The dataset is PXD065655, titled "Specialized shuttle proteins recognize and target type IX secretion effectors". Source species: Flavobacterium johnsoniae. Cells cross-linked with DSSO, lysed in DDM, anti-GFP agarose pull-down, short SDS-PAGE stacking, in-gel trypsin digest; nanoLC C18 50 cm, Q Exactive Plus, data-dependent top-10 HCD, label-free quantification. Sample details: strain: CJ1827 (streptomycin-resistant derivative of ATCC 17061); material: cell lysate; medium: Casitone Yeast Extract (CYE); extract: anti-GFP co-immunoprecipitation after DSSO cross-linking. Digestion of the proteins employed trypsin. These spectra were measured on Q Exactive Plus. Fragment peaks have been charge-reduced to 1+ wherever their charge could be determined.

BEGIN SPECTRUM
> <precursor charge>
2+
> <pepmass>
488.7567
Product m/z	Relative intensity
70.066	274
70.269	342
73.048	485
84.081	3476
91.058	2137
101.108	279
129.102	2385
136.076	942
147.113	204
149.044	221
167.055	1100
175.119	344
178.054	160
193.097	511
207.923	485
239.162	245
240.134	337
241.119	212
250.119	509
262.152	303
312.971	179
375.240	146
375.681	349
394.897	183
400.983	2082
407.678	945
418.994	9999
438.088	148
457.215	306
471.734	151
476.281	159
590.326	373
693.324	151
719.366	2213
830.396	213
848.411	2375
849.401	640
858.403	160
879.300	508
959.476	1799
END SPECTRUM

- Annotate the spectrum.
  * 175.12 = y1 +R
* 262.15 = y2 +S
* 375.24 = y3 +I
* 476.28 = y4 +T
* 590.33 = y5 +N
* 719.37 = y6 +E
* 848.41 = y7 +E
* 830.40 = y7-18
* 240.13 = b2-18
* 241.12 = b2-17
* 101.11 = a1
* 84.08 = Imm-K-17

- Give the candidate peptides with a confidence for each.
  KEENTISR
Confidence in the match: 99%
Close rivals: none found